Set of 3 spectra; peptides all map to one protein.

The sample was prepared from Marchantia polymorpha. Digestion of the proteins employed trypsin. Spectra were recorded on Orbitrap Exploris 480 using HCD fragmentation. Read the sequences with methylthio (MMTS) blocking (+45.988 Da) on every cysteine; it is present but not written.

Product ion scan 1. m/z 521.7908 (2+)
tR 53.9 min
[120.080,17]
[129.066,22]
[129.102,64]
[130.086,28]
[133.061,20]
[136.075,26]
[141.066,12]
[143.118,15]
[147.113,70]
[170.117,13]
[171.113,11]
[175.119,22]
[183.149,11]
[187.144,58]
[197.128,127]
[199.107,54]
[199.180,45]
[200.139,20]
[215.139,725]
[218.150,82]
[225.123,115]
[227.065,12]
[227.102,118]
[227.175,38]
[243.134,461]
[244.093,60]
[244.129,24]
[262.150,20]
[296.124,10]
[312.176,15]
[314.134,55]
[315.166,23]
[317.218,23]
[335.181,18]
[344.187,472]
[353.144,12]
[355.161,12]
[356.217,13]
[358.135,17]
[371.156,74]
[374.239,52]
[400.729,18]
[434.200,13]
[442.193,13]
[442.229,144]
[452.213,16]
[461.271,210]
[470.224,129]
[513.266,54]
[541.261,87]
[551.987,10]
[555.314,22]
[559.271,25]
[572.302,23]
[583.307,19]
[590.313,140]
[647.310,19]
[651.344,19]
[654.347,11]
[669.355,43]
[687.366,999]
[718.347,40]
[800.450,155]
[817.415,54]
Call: ELLPESGVAK
Certainty: 99%
Ion assignments:
[120.080,17] = unassigned
[129.066,22] = unassigned
[129.102,64] = y(1)-H2O
[130.086,28] = y(1)-NH3
[133.061,20] = unassigned
[136.075,26] = unassigned
[141.066,12] = unassigned
[143.118,15] = int VA-CO
[147.113,70] = y(1)
[170.117,13] = unassigned
[171.113,11] = int VA
[175.119,22] = unassigned
[183.149,11] = unassigned
[187.144,58] = unassigned
[197.128,127] = unassigned
[199.107,54] = int PE-CO
[199.180,45] = unassigned
[200.139,20] = y(2)-H2O
[215.139,725] = a(2)
[218.150,82] = y(2)
[225.123,115] = b(2)-H2O
[227.065,12] = unassigned
[227.102,118] = int PE
[227.175,38] = unassigned
[243.134,461] = b(2)
[244.093,60] = unassigned
[244.129,24] = int SGV
[262.150,20] = unassigned
[296.124,10] = int PES-H2O
[312.176,15] = unassigned
[314.134,55] = int PES
[315.166,23] = int SGVA
[317.218,23] = y(3)
[335.181,18] = y(7)-H2O++
[344.187,472] = y(7)++
[353.144,12] = unassigned
[355.161,12] = unassigned
[356.217,13] = b(3)
[358.135,17] = unassigned
[371.156,74] = int PESG
[374.239,52] = y(4)
[400.729,18] = y(8)++
[434.200,13] = unassigned
[442.193,13] = unassigned
[442.229,144] = unassigned
[452.213,16] = unassigned
[461.271,210] = y(5)
[470.224,129] = int PESGV
[513.266,54] = unassigned
[541.261,87] = int PESGVA
[551.987,10] = unassigned
[555.314,22] = unassigned
[559.271,25] = unassigned
[572.302,23] = y(6)-H2O
[583.307,19] = unassigned
[590.313,140] = y(6)
[647.310,19] = unassigned
[651.344,19] = unassigned
[654.347,11] = unassigned
[669.355,43] = unassigned
[687.366,999] = y(7)
[718.347,40] = unassigned
[800.450,155] = y(8)
[817.415,54] = unassigned
Apparently also in the isolation window: LLVANVGDSR, charge 2, m/z 522.29; its peaks: 175.119 y(1), 227.175 b(2), 262.150 y(2), 434.200 y(4), 647.310 y(6), 718.347 y(7), 817.415 y(8)

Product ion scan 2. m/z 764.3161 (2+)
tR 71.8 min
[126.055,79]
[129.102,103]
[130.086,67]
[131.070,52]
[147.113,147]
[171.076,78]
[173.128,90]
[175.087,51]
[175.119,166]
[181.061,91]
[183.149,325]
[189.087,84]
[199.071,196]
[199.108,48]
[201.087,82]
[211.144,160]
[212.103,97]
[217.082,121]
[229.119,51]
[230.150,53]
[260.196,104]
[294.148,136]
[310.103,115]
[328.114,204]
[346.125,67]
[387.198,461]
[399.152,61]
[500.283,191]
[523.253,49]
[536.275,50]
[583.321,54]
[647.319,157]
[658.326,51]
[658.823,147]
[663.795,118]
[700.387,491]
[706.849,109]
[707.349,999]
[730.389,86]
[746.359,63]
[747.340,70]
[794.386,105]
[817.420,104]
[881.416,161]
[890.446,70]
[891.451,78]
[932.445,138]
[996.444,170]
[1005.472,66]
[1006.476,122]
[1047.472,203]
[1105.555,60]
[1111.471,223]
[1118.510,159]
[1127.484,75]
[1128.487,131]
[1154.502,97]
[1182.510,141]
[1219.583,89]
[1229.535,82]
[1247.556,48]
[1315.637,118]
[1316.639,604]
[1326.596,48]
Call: ESEADDSFM(+15.99)LPDR
Certainty: 99%
Ion assignments:
[126.055,79] = unassigned
[129.102,103] = unassigned
[130.086,67] = unassigned
[131.070,52] = unassigned
[147.113,147] = unassigned
[171.076,78] = unassigned
[173.128,90] = unassigned
[175.087,51] = unassigned
[175.119,166] = y(1)
[181.061,91] = unassigned
[183.149,325] = unassigned
[189.087,84] = a(2)
[199.071,196] = b(2)-H2O
[199.108,48] = unassigned
[201.087,82] = unassigned
[211.144,160] = unassigned
[212.103,97] = unassigned
[217.082,121] = b(2)
[229.119,51] = unassigned
[230.150,53] = unassigned
[260.196,104] = unassigned
[294.148,136] = unassigned
[310.103,115] = unassigned
[328.114,204] = b(3)-H2O
[346.125,67] = b(3)
[387.198,461] = y(3)
[399.152,61] = b(4)-H2O
[500.283,191] = y(4)
[523.253,49] = unassigned
[536.275,50] = unassigned
[583.321,54] = y(5)-CH4SO
[647.319,157] = y(5)
[658.326,51] = unassigned
[658.823,147] = unassigned
[663.795,118] = unassigned
[700.387,491] = unassigned
[706.849,109] = unassigned
[707.349,999] = unassigned
[730.389,86] = y(6)-CH4SO
[746.359,63] = unassigned
[747.340,70] = unassigned
[794.386,105] = y(6)
[817.420,104] = y(7)-CH4SO
[881.416,161] = y(7)
[890.446,70] = unassigned
[891.451,78] = unassigned
[932.445,138] = y(8)-CH4SO
[996.444,170] = y(8)
[1005.472,66] = unassigned
[1006.476,122] = unassigned
[1047.472,203] = y(9)-CH4SO
[1105.555,60] = unassigned
[1111.471,223] = y(9)
[1118.510,159] = y(10)-CH4SO
[1127.484,75] = unassigned
[1128.487,131] = unassigned
[1154.502,97] = unassigned
[1182.510,141] = y(10)
[1219.583,89] = unassigned
[1229.535,82] = unassigned
[1247.556,48] = y(11)-CH4SO
[1315.637,118] = unassigned
[1316.639,604] = unassigned
[1326.596,48] = unassigned

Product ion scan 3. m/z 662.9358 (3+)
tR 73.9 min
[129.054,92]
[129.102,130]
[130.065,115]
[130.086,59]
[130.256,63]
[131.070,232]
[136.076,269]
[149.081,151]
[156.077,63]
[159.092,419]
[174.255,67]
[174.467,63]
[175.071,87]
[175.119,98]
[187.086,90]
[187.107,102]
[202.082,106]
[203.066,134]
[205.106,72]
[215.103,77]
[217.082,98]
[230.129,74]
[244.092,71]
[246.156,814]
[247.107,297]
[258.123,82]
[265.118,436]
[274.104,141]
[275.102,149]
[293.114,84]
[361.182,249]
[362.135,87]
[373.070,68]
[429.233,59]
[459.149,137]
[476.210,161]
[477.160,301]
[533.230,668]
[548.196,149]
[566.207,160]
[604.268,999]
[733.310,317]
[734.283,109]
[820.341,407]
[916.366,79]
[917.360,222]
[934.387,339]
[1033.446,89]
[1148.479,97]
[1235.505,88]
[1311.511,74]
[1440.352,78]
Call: EYSDAWSDVNSEAGDDAR
Certainty: 99%
Ion assignments:
[129.054,92] = unassigned
[129.102,130] = unassigned
[130.065,115] = unassigned
[130.086,59] = unassigned
[130.256,63] = unassigned
[131.070,232] = unassigned
[136.076,269] = imm Y
[149.081,151] = unassigned
[156.077,63] = unassigned
[159.092,419] = imm W
[174.255,67] = unassigned
[174.467,63] = unassigned
[175.071,87] = int SD-CO
[175.119,98] = y(1)
[187.086,90] = unassigned
[187.107,102] = int DV-CO
[202.082,106] = int NS
[203.066,134] = int SD
[205.106,72] = unassigned
[215.103,77] = int DV
[217.082,98] = int SE
[230.129,74] = int AW-CO
[244.092,71] = int AGD
[246.156,814] = y(2)
[247.107,297] = unassigned
[258.123,82] = int AW
[265.118,436] = a(2)
[274.104,141] = int SDA
[275.102,149] = b(2)-H2O
[293.114,84] = b(2)
[361.182,249] = y(3)
[362.135,87] = b(3)-H2O
[373.070,68] = unassigned
[429.233,59] = unassigned
[459.149,137] = unassigned
[476.210,161] = y(4)
[477.160,301] = b(4)-H2O
[533.230,668] = y(5)
[548.196,149] = b(5)-H2O
[566.207,160] = b(5)
[604.268,999] = y(6)
[733.310,317] = y(7)
[734.283,109] = b(6)-H2O
[820.341,407] = y(8)
[916.366,79] = y(9)-H2O
[917.360,222] = y(9)-NH3
[934.387,339] = y(9)
[1033.446,89] = y(10)
[1148.479,97] = y(11)
[1235.505,88] = y(12)
[1311.511,74] = unassigned
[1440.352,78] = unassigned

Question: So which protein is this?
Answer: COP1-interacting protein 7 (AXG93_3544s1010, A0A176VPS5).